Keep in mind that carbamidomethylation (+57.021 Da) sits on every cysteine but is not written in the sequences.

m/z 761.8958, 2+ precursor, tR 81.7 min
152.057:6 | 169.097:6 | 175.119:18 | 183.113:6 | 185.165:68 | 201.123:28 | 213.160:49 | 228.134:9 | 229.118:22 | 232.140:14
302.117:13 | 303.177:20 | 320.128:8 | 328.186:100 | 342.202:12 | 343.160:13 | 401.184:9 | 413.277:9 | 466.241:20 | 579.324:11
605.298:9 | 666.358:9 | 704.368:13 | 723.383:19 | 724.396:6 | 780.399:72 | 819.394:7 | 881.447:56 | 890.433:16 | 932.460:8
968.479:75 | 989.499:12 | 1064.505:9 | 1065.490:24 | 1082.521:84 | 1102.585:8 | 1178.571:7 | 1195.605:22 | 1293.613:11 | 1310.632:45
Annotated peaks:
ion	m/z
b3	328.186
y11	1082.521
y10	968.479
y8	780.399
a2	185.165
y9	881.447
b2	213.160
y13	1310.632
internal-SL	201.123
y11-NH3	1065.490
y12	1195.605
internal-LD	229.118
y3	303.177
y4	466.241
y7	723.383
y1	175.119
y2	232.140
internal-DLN	343.160
internal-LDL	342.202
y5	579.324
y13-NH3	1293.613
y6	666.358
y11-H2O	1064.505
internal-LN	228.134
y12-NH3	1178.571
internal-SL-H2O	183.113
Suggested sequence: VLDLNSTGGSLYAGR
Probability: 99%
PTMs: none
Mass error: -1.1 ppm
Backbone bonds with an ion: 13 of 14
Protein: ATP-dependent Clp protease proteolytic subunit (SPOA0013, Q5LLK9)
Species: Ruegeria pomeroyi
Order not fixed by the main ion series: V1-L2

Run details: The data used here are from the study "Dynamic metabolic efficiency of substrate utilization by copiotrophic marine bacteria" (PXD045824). The study's record names Alteromonas macleodii and Ruegeria pomeroyi DSS-3. Recorded for this sample: strain: DSS-3; material: cells; medium: glucose + acetate. Proteolysis: trypsin. Which instrument? Orbitrap Fusion.